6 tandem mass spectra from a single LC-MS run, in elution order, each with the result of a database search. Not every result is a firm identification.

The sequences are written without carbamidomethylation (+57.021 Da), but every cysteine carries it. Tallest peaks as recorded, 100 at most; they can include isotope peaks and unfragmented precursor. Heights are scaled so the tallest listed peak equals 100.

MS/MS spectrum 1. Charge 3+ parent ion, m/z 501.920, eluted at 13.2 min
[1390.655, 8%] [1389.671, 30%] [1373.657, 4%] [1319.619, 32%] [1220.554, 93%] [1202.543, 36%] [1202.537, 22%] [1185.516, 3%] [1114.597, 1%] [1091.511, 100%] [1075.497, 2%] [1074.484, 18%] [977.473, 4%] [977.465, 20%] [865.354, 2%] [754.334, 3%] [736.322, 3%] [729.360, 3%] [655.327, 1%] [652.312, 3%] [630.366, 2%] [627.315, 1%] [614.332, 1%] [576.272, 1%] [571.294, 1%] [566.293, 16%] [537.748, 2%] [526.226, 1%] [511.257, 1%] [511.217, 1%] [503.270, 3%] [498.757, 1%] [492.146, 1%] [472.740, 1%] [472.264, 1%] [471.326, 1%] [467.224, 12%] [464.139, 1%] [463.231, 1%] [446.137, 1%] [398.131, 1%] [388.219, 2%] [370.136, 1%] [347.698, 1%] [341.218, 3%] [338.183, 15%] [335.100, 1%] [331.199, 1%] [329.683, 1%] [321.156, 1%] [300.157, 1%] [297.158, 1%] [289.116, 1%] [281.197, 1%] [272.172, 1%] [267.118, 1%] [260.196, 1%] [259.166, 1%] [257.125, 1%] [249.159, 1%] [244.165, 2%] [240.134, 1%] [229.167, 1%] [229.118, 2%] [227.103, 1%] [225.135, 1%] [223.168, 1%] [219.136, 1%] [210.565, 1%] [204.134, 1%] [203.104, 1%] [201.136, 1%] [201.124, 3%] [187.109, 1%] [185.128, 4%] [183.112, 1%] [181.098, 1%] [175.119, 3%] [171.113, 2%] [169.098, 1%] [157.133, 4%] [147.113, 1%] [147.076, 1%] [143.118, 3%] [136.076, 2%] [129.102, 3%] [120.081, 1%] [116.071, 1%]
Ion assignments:
136.076  imm(Y)
143.118  internal AV-CO
157.133  a2+
171.113  internal AV
175.119  y1+
185.128  b2+
201.124  internal VE-CO
229.118  internal VE
300.157  internal AVE
321.156  y2-NH3+
338.183  y2+
347.698  y5++
398.131  internal END(-h2o)G
467.224  y3+
537.748  y9-NH3++
566.293  y4+
977.465  y8+
1074.484  y9-NH3+
1075.497  y9-NH3+ M+1
1091.511  y9+
1202.543  y10-H2O+
1220.554  y10+
1319.619  y11+
1390.655  y12+
Putative peptide: IAVEND(-h2o)GEKVEYR - uncertain; or IAVENDGE(-h2o)KVEYR - outside chance

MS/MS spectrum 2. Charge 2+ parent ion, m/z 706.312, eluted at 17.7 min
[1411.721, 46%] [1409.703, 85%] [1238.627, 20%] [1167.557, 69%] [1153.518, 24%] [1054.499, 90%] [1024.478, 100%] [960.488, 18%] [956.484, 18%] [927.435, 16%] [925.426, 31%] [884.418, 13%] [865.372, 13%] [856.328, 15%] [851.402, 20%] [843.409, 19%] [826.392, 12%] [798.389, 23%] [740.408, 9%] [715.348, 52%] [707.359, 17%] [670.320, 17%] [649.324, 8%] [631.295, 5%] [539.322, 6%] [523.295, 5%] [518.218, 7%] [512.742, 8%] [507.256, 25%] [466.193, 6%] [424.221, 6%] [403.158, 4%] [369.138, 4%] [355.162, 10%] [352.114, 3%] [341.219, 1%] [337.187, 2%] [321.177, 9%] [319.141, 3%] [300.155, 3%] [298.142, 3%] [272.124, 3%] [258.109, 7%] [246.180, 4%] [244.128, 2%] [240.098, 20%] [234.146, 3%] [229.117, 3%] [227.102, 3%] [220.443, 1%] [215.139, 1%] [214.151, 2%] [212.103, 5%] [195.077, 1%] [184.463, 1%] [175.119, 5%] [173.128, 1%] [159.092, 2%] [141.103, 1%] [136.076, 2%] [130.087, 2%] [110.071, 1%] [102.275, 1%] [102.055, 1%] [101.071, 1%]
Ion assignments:
101.071  imm(Q)
102.055  a1+
130.087  y1-NH3+
136.076  imm(Y)
159.092  imm(W)
234.146  y2+
240.098  b2-H2O+
258.109  b2+
321.177  y3+
355.162  internal QEP
369.138  b3-H2O+
466.193  b4-H2O+
507.256  y4+
512.742  y8++
670.320  y5+
798.389  y6+
927.435  y7+
1024.478  y8+
1153.518  y9+
Putative peptide: EQEPEQYWSSK as its M+1 isotope - secure

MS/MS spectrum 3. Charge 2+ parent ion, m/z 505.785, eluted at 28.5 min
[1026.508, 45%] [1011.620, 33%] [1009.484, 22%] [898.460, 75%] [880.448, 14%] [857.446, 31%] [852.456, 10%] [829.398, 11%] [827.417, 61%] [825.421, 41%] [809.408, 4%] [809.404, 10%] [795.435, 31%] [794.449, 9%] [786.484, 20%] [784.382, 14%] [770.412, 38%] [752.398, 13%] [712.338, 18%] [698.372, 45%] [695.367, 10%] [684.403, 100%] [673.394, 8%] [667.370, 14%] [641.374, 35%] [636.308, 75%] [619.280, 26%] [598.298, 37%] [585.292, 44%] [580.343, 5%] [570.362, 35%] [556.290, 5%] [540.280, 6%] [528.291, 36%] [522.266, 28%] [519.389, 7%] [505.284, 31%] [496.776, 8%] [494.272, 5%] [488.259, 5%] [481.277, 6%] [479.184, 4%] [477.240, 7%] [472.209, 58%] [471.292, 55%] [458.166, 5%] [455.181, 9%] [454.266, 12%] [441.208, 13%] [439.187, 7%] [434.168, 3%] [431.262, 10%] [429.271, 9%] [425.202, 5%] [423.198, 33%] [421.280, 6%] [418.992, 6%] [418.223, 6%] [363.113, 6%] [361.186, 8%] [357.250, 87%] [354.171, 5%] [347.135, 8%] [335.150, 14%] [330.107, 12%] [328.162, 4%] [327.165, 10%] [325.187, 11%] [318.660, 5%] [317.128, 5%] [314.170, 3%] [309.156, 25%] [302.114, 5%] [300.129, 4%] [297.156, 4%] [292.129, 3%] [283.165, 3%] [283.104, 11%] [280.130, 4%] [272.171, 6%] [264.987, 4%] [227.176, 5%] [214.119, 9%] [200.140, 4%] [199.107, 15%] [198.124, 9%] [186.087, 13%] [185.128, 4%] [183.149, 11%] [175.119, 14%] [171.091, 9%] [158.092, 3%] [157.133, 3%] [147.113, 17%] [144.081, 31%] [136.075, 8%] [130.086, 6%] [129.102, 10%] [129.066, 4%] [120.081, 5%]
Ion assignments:
129.102  y1-H2O+
130.086  y1-NH3+
147.113  y1+
199.107  b2+
300.129  internal GQN
309.156  b3-H2O+
325.187  internal NPI
327.165  b3+
328.162  internal NVN
357.250  y3+
423.198  b4-H2O+
441.208  b4+
454.266  y4-NH3+
471.292  y4+
496.776  parent-H2O++
522.266  b5-H2O+
540.280  b5+
570.362  y5+
636.308  b6-H2O+
667.370  y6-NH3+
684.403  y6+
795.435  y7-NH3+
852.456  y8-NH3+
Putative peptide: (fo)-IGQNVNPIK - probable

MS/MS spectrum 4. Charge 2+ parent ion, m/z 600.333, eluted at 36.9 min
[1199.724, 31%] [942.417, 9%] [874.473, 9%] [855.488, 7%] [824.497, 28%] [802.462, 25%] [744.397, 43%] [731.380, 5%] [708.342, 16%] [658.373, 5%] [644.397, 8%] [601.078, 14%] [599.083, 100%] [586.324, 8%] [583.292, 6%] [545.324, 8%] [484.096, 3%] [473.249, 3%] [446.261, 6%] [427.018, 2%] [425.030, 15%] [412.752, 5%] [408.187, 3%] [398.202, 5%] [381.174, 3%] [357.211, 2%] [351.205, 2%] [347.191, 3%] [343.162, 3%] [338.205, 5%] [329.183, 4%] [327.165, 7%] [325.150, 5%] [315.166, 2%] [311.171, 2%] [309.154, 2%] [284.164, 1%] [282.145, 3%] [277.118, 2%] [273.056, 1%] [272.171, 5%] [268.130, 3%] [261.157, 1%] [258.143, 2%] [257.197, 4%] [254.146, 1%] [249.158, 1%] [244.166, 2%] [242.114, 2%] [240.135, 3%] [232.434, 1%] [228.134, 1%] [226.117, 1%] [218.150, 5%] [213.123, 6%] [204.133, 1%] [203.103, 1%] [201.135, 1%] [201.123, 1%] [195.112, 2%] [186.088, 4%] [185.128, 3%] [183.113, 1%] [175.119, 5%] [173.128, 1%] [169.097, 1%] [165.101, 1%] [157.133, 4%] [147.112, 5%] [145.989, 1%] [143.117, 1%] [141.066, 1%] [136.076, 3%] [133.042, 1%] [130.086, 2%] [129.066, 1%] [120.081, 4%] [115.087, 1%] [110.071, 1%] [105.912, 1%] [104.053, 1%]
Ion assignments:
130.086  y1-NH3+
147.112  y1+
185.128  a2+
195.112  b2-H2O+
201.123  y2-NH3+
213.123  b2+
218.150  y2+
240.135  internal GTV-H2O
258.143  internal GTV
309.154  b3-H2O+
327.165  b3+
329.183  y3-H2O+
347.191  y3+
357.211  internal GTVV
381.174  b4-NH3+
398.202  b4+
446.261  y4+
545.324  y5+
644.397  y6+
802.462  y8+
855.488  y9-H2O+
Putative peptide: (fo)-IANAGTVVVEAK - probable

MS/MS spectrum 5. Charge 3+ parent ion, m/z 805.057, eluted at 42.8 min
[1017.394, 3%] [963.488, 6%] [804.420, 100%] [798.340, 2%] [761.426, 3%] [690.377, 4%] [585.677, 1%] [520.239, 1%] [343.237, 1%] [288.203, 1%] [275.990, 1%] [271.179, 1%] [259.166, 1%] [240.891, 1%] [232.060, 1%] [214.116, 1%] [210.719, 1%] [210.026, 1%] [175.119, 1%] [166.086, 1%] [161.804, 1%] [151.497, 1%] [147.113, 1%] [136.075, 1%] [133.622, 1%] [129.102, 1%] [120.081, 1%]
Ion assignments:
129.102  y1-H2O+
136.075  imm(Y)
147.113  y1+
343.237  y3+
690.377  y6+
761.426  y7+
963.488  y9+
Putative peptide: LKM(ox)GSTDAEGLCGIAMAPSYPVK as its M+1 isotope - uncertain

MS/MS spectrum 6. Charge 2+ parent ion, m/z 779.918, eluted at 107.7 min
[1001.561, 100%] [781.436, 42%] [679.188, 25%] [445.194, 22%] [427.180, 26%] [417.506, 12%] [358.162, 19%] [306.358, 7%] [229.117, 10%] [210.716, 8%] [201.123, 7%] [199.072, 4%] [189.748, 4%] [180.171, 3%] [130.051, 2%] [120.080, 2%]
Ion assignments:
201.123  a2+
229.117  b2+
358.162  b3+
427.180  b4-H2O+
445.194  b4+
1001.561  y10+
Putative peptide: (fo)-SLESIGVDILTGQAK - uncertain

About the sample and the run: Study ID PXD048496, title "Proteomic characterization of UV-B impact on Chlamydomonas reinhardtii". The origin of the sample is Chlamydomonas reinhardtii. Cells disrupted with glass beads; membrane-enriched pellet solubilized in SDS/Laemmli, stacked in NuPAGE gel, in-gel trypsin digestion; nanoLC-MS/MS on a C18 column with 120-min gradient, Q Exactive HF, label-free. The sample: material: cells, membrane-enriched pellet; treatment: UV-B; time: 16 h; medium: High Salt Medium. Enzymatic digestion was performed using trypsin. The instrument used was Q Exactive HF.